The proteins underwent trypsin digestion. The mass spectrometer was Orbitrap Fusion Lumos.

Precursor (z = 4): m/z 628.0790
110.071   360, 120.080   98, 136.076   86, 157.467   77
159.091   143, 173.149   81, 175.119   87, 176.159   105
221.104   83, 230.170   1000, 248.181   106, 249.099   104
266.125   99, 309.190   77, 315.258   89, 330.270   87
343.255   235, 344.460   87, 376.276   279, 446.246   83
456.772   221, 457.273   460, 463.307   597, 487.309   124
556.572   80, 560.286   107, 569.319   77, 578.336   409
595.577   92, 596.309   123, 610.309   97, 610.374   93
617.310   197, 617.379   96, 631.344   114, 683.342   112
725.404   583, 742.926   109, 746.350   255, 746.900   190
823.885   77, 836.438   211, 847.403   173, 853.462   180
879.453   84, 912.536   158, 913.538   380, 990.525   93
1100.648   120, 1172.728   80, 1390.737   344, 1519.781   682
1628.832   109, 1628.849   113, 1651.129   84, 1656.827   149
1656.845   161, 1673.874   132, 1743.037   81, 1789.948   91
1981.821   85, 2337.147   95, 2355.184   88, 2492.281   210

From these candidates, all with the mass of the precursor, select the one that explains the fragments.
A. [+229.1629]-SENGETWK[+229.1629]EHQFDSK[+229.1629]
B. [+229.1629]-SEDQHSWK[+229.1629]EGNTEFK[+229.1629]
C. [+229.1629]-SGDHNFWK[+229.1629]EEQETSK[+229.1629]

Option A: [+229.1629]-SENGETWK[+229.1629]EHQFDSK[+229.1629]. Matches among the b and y ions: 14 for A, 2 for B and 2 for C.

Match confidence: confident
Annotation:
110.071  imm. H
120.080  imm. F
159.091  imm. W
230.170  tag ion
266.125  HQ internal
376.276  y1
446.246  b2
463.307  y2
487.309  K[+229.1629]E internal
560.286  b3
578.336  y3
617.310  b4
725.404  y4
746.350  b5
836.438  y5-17
847.403  b6
853.462  y5
990.525  y6
1390.737  b8
1519.781  b9
1628.849  a10
1656.845  b10